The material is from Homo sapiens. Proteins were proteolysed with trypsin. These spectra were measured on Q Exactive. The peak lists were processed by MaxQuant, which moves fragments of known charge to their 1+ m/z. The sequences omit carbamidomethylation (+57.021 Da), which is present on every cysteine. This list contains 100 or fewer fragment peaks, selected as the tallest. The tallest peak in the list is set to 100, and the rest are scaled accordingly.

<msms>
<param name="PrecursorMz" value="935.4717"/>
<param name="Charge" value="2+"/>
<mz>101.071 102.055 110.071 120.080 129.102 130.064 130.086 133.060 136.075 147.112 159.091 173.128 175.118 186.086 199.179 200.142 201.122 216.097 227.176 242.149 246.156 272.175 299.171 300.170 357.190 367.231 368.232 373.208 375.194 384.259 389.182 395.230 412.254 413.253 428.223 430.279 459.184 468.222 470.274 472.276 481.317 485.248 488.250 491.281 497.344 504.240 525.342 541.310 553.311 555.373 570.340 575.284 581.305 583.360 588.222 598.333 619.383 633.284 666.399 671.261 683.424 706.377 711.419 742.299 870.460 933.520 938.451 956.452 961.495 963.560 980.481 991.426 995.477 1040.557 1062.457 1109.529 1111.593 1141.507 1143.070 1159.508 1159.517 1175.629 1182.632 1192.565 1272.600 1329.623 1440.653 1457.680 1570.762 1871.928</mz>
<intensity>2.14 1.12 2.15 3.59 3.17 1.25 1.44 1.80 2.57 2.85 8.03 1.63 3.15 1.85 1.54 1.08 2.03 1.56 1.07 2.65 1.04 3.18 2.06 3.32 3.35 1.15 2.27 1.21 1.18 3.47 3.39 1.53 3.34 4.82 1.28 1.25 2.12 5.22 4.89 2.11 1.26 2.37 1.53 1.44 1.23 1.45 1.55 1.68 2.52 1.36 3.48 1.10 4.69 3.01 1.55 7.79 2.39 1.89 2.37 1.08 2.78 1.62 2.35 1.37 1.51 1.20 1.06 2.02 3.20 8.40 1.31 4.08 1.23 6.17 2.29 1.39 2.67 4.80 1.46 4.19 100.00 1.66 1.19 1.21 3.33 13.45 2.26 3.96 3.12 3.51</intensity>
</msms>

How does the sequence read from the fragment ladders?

Precursor m/z = 935.4717, charge = 2+, neutral mass = 1868.929 Da.

Reading the y ions from the C-terminus, with water plus a proton (19.018) as the start:
y1 175.118: +156.100 = R
y2 246.156: +71.038 = A
y3 375.194: +129.038 = E
y4 504.240: +129.046 = E
y5 633.284: +129.044 = E
y 991.426: +358.142 = a gap, left open
y 1062.457: +71.031 = A
y 1159.517: +97.060 = P
y 1272.600: +113.083 = L/I
y 1329.623: +57.023 = G
y 1457.680: +128.057 = Q
y 1570.762: +113.082 = L/I
Gap from the last y ion to MH+: 299.17 = a gap, perhaps L/I + W

Start at 1.007 (a proton) and follow the b series from the N-terminus:
b2 300.170: +299.163 = a gap, perhaps L/I + W
b3 413.253: +113.083 = L/I
b4 541.310: +128.057 = Q
b5 598.333: +57.023 = G
b6 711.419: +113.086 = L/I

From these steps alone: [gap 299.163]LQGLPA[gap 358.142]EEEAR. I and L are not distinguished.

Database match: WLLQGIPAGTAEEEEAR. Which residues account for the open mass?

299.163 = WL (calculated 299.163)
358.142 = GTAE (calculated 358.149)
Its calculated mass is 1868.927 Da, and the precursor gives 1868.929.

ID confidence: 0.99
Peak annotations:
immonium Q 101.071
immonium E 102.055
immonium W 159.091
y1 175.118
internal-QG 186.086
internal-LL-CO 199.179
internal-LL 227.176
internal-LQ 242.149
y2 246.156
a2 272.175
internal-LQG 299.171
b2 300.170
y3-H2O 357.190
y3 375.194
internal-LLQG 412.254
b3 413.253
y4 504.240
b4 541.310
a5 570.340
b5-NH3 581.305
b5 598.333
y5 633.284
a6 683.424
b6 711.419
y9 991.426
y10 1062.457
y11-H2O 1141.507
y11 1159.517
y12 1272.600
y13 1329.623
y14-NH3 1440.653
y14 1457.680
y15 1570.762